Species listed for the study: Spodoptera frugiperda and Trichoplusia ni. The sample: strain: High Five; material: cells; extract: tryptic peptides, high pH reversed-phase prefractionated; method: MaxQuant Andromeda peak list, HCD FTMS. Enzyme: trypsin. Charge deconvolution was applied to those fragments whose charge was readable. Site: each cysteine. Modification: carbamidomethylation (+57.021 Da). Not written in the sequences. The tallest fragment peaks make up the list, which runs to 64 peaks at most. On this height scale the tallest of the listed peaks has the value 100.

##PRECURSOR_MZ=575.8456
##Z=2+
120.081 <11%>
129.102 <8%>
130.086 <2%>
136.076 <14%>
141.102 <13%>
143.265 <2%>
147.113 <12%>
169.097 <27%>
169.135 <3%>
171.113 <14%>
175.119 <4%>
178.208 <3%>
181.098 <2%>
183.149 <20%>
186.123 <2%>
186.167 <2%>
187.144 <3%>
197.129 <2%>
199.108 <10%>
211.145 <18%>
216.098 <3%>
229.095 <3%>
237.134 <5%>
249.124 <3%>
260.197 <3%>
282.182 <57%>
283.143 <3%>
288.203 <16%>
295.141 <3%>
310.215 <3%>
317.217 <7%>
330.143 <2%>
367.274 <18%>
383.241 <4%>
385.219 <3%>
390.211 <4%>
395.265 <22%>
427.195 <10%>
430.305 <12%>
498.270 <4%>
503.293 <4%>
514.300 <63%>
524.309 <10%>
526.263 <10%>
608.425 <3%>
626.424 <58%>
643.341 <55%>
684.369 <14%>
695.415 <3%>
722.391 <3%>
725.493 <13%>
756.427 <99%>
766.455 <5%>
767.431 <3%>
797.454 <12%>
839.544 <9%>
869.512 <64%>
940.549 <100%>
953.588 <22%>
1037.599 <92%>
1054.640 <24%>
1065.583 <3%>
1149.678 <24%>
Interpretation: LPALLEPELR
Estimated confidence: secure, 99%
Other candidates: none close
Mods: none
Intensity explained: 63%
Backbone bonds with an ion: 8 of 9
From protein: Uncharacterized protein LOC113506598 (LOC113506598, A0A7E5WYH3)
Protein positions: 591-600
Organism: Trichoplusia ni
Order not fixed by the main ion series: P7-E8
Peak annotations: y1+ (175.12), y2+ (288.20), y4+ (514.30), y5+ (643.34), y6+ (756.43), y7+ (869.51), y8+ (940.55), y9+ (1037.60), b2+ (211.15), b3+ (282.18), b4+ (395.27), a2+ (183.15), internal PA-CO (141.10), internal PA (169.10), internal PALLE (524.31)